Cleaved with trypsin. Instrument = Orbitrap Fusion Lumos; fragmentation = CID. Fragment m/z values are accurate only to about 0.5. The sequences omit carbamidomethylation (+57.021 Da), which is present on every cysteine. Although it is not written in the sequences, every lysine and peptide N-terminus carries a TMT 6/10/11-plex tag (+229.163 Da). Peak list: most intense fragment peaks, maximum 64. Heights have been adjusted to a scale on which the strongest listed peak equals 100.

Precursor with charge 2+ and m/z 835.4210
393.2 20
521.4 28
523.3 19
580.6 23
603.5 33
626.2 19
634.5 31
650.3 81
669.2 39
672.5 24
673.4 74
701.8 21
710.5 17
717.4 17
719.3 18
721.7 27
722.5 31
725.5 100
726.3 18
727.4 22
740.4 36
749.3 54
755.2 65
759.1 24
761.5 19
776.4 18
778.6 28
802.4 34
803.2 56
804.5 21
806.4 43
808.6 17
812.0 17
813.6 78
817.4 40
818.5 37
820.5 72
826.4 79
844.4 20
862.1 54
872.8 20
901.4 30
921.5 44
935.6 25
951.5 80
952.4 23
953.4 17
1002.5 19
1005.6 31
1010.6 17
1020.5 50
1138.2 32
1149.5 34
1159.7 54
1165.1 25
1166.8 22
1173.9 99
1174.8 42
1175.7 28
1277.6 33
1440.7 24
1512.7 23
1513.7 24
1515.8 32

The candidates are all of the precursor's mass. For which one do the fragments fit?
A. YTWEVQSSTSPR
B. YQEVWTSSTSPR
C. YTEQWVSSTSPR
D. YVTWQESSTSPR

The answer is YQEVWTSSTSPR, option B. The matched b and y ions number 3 for A, 10 for B, 3 for C and 3 for D.

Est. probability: 0.99
Annotation: 393.2: b1; 521.4: b2; 650.3: b3; 717.4: y7-H2O; 749.3: b4; 826.4: precursor-H2O^2+; 921.5: y8; 935.6: b5; 1002.5: y9-H2O; 1020.5: y9; 1149.5: y10; 1277.6: y11